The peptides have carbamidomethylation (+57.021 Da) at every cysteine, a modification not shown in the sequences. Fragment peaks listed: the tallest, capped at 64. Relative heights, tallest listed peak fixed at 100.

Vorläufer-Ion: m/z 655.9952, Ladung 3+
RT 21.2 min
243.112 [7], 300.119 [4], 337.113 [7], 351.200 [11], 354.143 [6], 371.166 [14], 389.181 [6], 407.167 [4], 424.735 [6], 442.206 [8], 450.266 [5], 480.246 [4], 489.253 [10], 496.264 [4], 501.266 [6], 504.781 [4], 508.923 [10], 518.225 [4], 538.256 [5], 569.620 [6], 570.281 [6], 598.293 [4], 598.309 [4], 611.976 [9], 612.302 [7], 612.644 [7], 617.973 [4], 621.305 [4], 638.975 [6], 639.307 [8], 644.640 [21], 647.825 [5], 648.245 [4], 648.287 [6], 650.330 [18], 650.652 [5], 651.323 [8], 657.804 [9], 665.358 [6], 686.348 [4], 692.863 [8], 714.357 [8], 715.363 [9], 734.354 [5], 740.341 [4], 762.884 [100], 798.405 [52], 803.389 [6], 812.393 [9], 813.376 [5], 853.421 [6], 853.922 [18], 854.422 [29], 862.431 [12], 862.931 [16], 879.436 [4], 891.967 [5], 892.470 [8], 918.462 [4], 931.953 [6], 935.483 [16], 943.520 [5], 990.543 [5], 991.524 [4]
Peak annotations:
| m/z | ion |
|---|---|
| 351.20 | y_3 +FGK |
| 450.27 | y_4 +V |
| 650.33 | y_11(2+) |
| 714.36 | y_13(2+) +GA |
| 762.88 | y_14(2+) +P |
| 798.41 | y_15(2+) +A |
| 862.43 | y_16(2+) +Q |
| 617.97 | y_17(3+) +Q |
| 243.11 | b_2 +NQ |
| 371.17 | b_3 +Q |
| 442.21 | b_4 +A |
| 853.42 | y_16-H2O(2+) |
| 853.92 | y_16-NH3(2+) |
| 354.14 | b_3-NH3 |
| 389.18 | int PGAY |
| 518.23 | int PGAYE |
| 854.42 | y_16-NH3(2+) M+1 |
| 862.93 | y_16(2+) M+1 |
Potential peptides:
- NQQAPGAYESKQDVVFGK, 0.90
Modifications: none | Elemental formula: C86H132N24O29 | Theoretical neutral mass: 1964.9592 Da | Error: +2.3 ppm | Share of listed intensity explained: 52% | Cleavages seen: 8 of 17 | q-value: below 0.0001 | Observed mass: 1964.964 Da | Order taken from the database: G6-A7, Y8-V14, F16-K18

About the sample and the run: The sample derives from Flavobacterium sp. F52. Recorded for this sample: strain: DSM2064 (UW101); material: whole cells; medium: minimal A medium with xyloglucan. Digestion of the proteins employed trypsin. MS used: Orbitrap Fusion.